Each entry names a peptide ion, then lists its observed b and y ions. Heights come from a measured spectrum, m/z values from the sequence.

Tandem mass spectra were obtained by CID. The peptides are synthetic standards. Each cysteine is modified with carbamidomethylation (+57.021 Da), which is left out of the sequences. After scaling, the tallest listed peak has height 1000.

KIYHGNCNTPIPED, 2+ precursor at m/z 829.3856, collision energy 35
(1298.631,1000) = b11, (360.140,530) = y3, (762.867,310) = b13(2+), (1088.494,180) = b9, (649.819,140) = b11(2+),
(570.277,80) = y5, (671.325,80) = y6, (765.338,80) = y13(2+), (698.346,60) = b12(2+), (713.373,40) = b6,
(987.447,40) = b8, (1116.463,40) = y10, (1253.521,40) = y11, (542.309,30) = b4, (405.250,20) = b3,
(593.277,20) = b10(2+), (599.330,20) = b5, (708.796,20) = y12(2+), (1059.441,20) = y9, (1416.585,20) = y12,
(437.205,10) = b7(2+), (544.751,10) = b9(2+), (627.264,10) = y11(2+), (785.368,10) = y7, (873.404,10) = b7

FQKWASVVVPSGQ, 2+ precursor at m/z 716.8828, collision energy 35
(1045.583,1000) = b9, (388.183,840) = y4, (487.251,400) = y5, (946.515,380) = b8, (847.446,190) = b7,
(586.320,110) = y6, (661.346,70) = b5, (772.420,60) = y8, (1157.631,40) = y11, (685.388,30) = y7,
(748.378,30) = b6, (1029.536,30) = y10, (276.134,20) = b2, (291.130,20) = y3, (590.309,20) = b4,
(643.349,20) = y12(2+), (1286.689,20) = b12, (571.821,10) = b10(2+), (843.457,10) = y9

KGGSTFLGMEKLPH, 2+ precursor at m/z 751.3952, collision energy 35
(1249.661,1000) = b12, (687.348,400) = y13(2+), (253.130,280) = y2, (1136.577,220) = b11, (625.334,210) = b12(2+),
(673.860,190) = b13(2+), (811.413,160) = y7, (691.377,150) = b7, (1008.482,140) = b10, (924.497,90) = y8,
(494.309,70) = y4, (658.837,70) = y12(2+), (879.439,70) = b9, (366.214,60) = y3, (578.293,60) = b6,
(623.351,50) = y5, (1071.566,50) = y9, (1346.714,30) = b13, (568.792,20) = b11(2+), (630.326,20) = y11(2+),
(1172.613,20) = y10, (1373.688,20) = y13, (431.225,10) = b5, (586.810,10) = y10(2+)

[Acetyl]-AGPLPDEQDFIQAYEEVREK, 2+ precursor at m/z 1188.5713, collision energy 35
(998.468,1000) = y16(2+), (1132.047,890) = y19(2+), (1023.511,420) = y8, (1151.569,420) = y9, (1411.722,420) = y11,
(892.429,380) = y14(2+), (952.473,280) = y7, (1995.929,260) = y16, (1103.537,170) = y18(2+), (1264.653,160) = y10,
(789.410,140) = y6, (1526.749,140) = y12, (660.367,120) = y5, (1112.490,120) = b10, (531.325,110) = y4,
(1424.669,80) = b13, (1654.807,80) = y13, (1783.850,80) = y14, (432.257,60) = y3, (827.907,50) = y13(2+),
(1055.010,50) = y17(2+), (706.364,30) = y11(2+), (965.421,30) = b9, (1050.997,30) = b18(2+), (722.336,20) = b7,
(763.878,20) = y12(2+), (1115.519,20) = b19(2+), (1225.573,20) = b11, (1898.877,20) = y15, (381.213,10) = b4,
(632.830,10) = y10(2+), (850.394,10) = b8, (949.942,10) = y15(2+)

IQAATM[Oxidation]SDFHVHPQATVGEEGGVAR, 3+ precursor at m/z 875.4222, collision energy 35
(1192.058,1000) = y23(2+), (1121.021,474) = y21(2+), (1156.540,333) = y22(2+), (822.416,244) = y16(2+), (996.980,231) = y19(2+),
(774.374,205) = y8, (1070.497,179) = y20(2+), (635.823,167) = y13(2+), (895.950,154) = y17(2+), (704.352,128) = y14(2+),
(834.366,128) = b8, (1270.639,128) = y13, (790.370,115) = b14(2+), (953.464,115) = y18(2+), (825.888,103) = b15(2+),
(677.814,90) = b12(2+), (753.887,90) = y15(2+), (974.490,90) = y10, (1045.527,90) = y11, (1354.621,77) = b12,
(588.310,64) = y6, (717.353,64) = y7, (726.340,64) = b13(2+), (1018.978,64) = b19(2+), (313.187,51) = b3,
(609.285,51) = b11(2+), (632.307,51) = b6, (1217.562,51) = b11, (384.224,38) = b4, (459.267,38) = y5,
(587.297,38) = y12(2+), (719.339,38) = b7, (1083.500,38) = b20(2+), (1118.494,38) = b10, (1190.055,38) = b23(2+),
(1407.698,38) = y14, (345.224,26) = y3, (359.180,26) = y7(2+), (487.749,26) = y10(2+), (523.267,26) = y11(2+),
(954.457,26) = b18(2+), (1112.010,26) = b21(2+), (1173.586,26) = y12, (1225.574,26) = b24(2+), (1506.766,26) = y15,
(387.691,13) = y8(2+), (402.246,13) = y4, (437.225,13) = y9(2+), (485.272,13) = b5, (925.946,13) = b17(2+),
(1256.088,13) = y24(2+)

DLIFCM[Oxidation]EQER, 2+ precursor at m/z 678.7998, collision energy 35
(1015.397,1000) = y7, (564.744,710) = y8(2+), (868.329,430) = y6, (508.202,420) = y7(2+), (342.202,240) = b3,
(229.118,160) = b2, (708.298,140) = y5, (489.271,80) = b4, (432.220,60) = y3, (561.263,60) = y4,
(649.301,60) = b5, (1128.481,60) = y8, (1182.481,60) = b9, (304.162,50) = y2, (1053.438,50) = b8,
(621.286,40) = y9(2+), (796.337,40) = b6, (434.668,30) = y6(2+), (925.379,30) = b7